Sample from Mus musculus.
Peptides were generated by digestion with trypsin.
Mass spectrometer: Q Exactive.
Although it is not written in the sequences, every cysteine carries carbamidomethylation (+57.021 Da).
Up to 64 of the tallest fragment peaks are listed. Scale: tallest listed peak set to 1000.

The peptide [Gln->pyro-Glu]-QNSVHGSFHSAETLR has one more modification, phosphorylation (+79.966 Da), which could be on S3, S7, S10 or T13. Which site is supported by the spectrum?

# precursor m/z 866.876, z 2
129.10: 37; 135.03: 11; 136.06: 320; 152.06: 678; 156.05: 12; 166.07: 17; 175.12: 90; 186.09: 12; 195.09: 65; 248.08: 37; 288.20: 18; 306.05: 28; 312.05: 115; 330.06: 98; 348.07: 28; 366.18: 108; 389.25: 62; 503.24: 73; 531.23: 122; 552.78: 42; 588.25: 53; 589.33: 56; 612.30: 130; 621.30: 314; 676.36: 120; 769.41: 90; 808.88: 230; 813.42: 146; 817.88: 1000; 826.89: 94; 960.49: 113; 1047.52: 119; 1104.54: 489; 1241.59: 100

Modification at S3 explains y11 2+ at 621.30, y9 at 1047.52 and y10 at 1104.54; modification at S7 does not. The ion evidence from y11 2+ at 621.30, y7 at 813.42 and y10 at 1104.54 matches a modified S3 and not a modification on S10. A modification at S3 accounts for y11 2+ at 621.30, y7 at 813.42 and y10 at 1104.54, whereas one at T13 does not. The answer is S3, corresponding to [Gln->pyro-Glu]-QNS[Phospho]VHGSFHSAETLR.

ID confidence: 99%
Peak identities: 175.12 = y1, 288.20 = y2, 389.25 = y3, 589.33 = y5, 676.36 = y6, 813.42 = y7, 960.49 = y8, 1047.52 = y9, 1104.54 = y10, 552.78 = y10 2+, 1241.59 = y11, 621.30 = y11 2+, 612.30 = y11-H2O 2+, 531.23 = b5-H3PO4, 588.25 = b6-H3PO4, 817.88 = prec-H3PO4 2+, 195.09 = internal HG